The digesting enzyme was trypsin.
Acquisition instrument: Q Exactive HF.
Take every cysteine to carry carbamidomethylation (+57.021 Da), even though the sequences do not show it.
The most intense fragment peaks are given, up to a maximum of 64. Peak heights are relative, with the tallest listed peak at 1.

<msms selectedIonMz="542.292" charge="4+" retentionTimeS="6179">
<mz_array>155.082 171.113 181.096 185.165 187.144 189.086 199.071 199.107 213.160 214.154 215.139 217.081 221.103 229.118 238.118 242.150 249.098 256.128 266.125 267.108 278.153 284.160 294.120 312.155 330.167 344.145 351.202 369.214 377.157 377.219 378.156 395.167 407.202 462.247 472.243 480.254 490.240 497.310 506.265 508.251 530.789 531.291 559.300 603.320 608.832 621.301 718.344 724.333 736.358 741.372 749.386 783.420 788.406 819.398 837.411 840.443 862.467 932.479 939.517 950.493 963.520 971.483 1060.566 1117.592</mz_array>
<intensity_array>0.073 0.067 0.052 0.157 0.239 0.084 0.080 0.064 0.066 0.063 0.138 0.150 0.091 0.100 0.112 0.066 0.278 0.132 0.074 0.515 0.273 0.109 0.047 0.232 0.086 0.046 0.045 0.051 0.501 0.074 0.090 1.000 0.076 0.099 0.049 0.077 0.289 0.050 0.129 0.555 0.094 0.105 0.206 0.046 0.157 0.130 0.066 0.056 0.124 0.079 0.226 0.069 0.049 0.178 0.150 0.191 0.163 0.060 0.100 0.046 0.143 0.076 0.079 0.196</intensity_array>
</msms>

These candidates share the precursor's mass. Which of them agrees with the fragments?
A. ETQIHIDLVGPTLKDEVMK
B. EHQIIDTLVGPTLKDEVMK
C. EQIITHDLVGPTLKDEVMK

B.

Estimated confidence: almost certain, 99%
Fragment ions:
395.17  b3+
508.25  b4+
267.11  b2+
377.16  b3-H2O+
490.24  b4-H2O+
249.10  b2-H2O+
278.15  y2+
187.14  internal TL-CO
312.16  internal IDT-H2O
749.39  y6+
559.30  y10++
1117.59  y10+
819.40  b7-H2O+
862.47  y7+
185.17  internal LV-CO
608.83  y11++
837.41  b7+
217.08  internal DT
963.52  y8+
215.14  internal TL
256.13  internal GPT
506.27  y4+
736.36  b6+
238.12  internal GPT-H2O
531.29  y9++ M+1
229.12  internal ID
530.79  y9++
330.17  internal IDT
189.09  internal DT-CO
199.07  internal DT-H2O
1060.57  y9+
480.25  a4+
377.22  y3+
266.13  internal HQ
155.08  internal GP
171.11  internal PT-CO
242.15  internal QI
213.16  internal LV
199.11  internal PT
214.15  internal QI-CO
932.48  b8-H2O+
181.10  internal PT-H2O
369.21  internal GPTL
472.24  internal KDEV
603.32  b5-H2O+
950.49  b8+
344.15  internal DEV